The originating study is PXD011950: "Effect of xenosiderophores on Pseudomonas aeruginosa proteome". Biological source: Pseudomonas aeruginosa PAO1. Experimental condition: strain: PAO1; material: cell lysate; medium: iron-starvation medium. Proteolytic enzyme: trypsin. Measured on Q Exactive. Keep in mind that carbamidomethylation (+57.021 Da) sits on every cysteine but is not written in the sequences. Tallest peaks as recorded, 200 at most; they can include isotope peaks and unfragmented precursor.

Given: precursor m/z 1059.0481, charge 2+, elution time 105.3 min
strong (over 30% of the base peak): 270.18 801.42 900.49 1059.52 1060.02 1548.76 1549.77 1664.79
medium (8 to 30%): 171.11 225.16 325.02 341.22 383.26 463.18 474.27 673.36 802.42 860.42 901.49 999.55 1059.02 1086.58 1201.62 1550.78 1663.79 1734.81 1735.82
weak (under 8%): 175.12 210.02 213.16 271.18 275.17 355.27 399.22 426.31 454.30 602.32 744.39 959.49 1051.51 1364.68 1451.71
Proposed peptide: GLVIADPSYDSVVGAAQAQGAK 0.99
PTMs: none | Formula: C92H149N25O32 | Precursor mass error: +0.8 ppm | Intensity explained: 76% | Protein match: Probable aminotransferase (PA2531, Q9I0V2) | Location: 117-138 | Taxon: Pseudomonas aeruginosa | Neutral mass: 2116.082 Da
Peak annotations: 171.11 b2, 213.16 internal LV, 270.18 b3, 271.18 b3 isotope, 275.17 y3, 383.26 b4, 399.22 internal VIAD, 426.31 a5, 454.30 b5, 463.18 internal DPSY, 474.27 y5, 602.32 y6, 673.36 y7, 744.39 y8, 801.42 y9, 802.42 y9 isotope, 900.49 y10, 901.49 y10 isotope, 999.55 y11, 1086.58 y12, 1201.62 y13, 1364.68 y14, 1451.71 y15, 1548.76 y16, 1549.77 y16 isotope, 1550.78 y16 2nd isotope, 1663.79 y17, 1664.79 y17 isotope, 1734.81 y18, 1735.82 y18 isotope